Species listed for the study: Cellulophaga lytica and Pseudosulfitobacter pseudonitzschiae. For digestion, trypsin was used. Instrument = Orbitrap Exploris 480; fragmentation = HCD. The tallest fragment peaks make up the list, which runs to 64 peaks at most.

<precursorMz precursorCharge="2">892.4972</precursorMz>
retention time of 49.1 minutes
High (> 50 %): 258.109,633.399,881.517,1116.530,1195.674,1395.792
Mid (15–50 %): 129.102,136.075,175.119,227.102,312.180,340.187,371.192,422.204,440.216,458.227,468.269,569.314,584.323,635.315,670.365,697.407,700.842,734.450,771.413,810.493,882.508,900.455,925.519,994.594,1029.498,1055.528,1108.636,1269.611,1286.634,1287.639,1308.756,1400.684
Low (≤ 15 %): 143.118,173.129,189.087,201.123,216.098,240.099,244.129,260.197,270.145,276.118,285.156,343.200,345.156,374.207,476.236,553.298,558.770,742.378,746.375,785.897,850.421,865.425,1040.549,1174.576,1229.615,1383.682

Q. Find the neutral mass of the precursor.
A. 1782.980 Da. Working: subtract the proton mass 1.00728 from the m/z, then multiply by 2.

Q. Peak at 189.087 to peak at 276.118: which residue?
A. For a gap of 87.031, the match is serine (S), with residue mass 87.032.

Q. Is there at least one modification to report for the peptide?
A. No, there is none to report.

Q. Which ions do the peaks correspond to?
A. y(2) at 260.197 | y(5) at 633.399 | y(6) at 734.450 | y(7) at 881.517 | y(8) at 994.594 | y(9) at 1108.636 | y(10) at 1195.674 | y(11) at 1308.756 | y(12) at 1395.792 | b(2) at 189.087 | b(3) at 276.118 | b(5) at 476.236 | y(1)-H2O at 129.102 | b(3)-H2O at 258.109 | b(4)-H2O at 371.192 | b(5)-H2O at 458.227 | PYL internal at 374.207 | Y immonium at 136.075

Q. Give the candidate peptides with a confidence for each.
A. TSSISISNIFTPYLLK
How sure: confident
Other contenders: n/a

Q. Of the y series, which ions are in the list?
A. y2, y5, y6, y7, y8, y9, y10, y11 and y12.